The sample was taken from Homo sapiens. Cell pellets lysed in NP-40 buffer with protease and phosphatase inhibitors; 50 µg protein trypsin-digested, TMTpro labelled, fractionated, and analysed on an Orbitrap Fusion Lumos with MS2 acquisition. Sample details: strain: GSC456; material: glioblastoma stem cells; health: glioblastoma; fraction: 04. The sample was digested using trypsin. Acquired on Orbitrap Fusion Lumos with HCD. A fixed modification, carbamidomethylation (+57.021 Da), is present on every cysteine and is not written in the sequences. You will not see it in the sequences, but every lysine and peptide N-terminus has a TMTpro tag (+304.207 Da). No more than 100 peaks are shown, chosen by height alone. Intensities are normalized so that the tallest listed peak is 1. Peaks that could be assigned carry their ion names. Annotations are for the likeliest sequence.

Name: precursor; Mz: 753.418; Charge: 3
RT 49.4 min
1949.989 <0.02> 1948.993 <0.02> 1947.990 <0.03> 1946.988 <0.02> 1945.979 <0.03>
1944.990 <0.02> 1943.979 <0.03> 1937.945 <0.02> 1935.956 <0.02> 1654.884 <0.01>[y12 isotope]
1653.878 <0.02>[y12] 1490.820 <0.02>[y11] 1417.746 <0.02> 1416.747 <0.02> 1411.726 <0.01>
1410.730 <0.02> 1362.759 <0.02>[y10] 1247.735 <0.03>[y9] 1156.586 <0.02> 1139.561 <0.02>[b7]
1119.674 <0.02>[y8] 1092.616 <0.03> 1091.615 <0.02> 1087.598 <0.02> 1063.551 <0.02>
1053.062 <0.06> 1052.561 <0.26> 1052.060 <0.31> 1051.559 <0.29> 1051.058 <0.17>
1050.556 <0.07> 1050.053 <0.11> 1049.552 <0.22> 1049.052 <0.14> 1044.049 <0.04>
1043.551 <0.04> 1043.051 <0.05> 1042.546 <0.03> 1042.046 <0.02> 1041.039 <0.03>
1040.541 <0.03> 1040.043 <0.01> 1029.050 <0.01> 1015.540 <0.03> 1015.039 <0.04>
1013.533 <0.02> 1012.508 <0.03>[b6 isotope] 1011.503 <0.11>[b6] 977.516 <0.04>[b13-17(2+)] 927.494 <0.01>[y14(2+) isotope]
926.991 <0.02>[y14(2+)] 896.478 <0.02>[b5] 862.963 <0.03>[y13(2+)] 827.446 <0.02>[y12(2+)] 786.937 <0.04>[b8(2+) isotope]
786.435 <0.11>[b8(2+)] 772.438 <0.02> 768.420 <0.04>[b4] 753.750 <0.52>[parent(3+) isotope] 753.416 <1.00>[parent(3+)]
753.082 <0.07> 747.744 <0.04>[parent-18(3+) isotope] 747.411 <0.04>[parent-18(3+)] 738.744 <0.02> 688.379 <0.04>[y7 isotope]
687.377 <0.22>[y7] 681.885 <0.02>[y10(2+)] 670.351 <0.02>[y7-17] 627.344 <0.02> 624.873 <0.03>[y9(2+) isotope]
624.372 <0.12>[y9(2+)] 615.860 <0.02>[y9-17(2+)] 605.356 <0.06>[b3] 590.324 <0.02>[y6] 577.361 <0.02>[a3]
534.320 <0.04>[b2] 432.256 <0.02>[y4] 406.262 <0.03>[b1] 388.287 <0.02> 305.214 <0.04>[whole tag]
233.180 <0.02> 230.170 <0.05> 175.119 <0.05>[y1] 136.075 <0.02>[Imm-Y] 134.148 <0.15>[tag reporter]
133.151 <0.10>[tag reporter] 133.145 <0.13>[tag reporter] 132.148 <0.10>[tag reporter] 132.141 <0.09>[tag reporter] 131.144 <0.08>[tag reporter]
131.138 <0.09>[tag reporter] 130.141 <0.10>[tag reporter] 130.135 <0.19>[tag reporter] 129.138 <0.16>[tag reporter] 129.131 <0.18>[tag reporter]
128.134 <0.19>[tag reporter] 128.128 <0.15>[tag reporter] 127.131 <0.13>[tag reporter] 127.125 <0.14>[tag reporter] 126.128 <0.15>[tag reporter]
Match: TQAYQDQKPGTSGLR
Estimated probability: 99%
Runners-up: none
Mods: only the fixed ones | Share of listed intensity explained: 66% | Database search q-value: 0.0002 | Protein match: Phosphoglucomutase-1 (PGM1, P36871) | Species: Homo sapiens | Precursor neutral mass: 2257.232 Da